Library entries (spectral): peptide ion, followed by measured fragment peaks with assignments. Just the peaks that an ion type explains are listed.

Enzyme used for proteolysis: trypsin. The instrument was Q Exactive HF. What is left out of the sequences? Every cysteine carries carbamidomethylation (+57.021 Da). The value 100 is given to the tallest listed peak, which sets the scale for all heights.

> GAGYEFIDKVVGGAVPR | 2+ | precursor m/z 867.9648
Mz 175.118 Int 21 = y1
Mz 228.133 Int 38 = int. GAV
Mz 272.171 Int 33 = y2
Mz 556.315 Int 61 = y6
Mz 629.366 Int 22 = y12++
Mz 655.385 Int 59 = y7
Mz 754.452 Int 81 = y8
Mz 803.927 Int 19 = y15++
Mz 882.547 Int 51 = y9
Mz 997.581 Int 100 = y10
Mz 1110.661 Int 51 = y11
Mz 1257.728 Int 34 = y12
Confidence: firm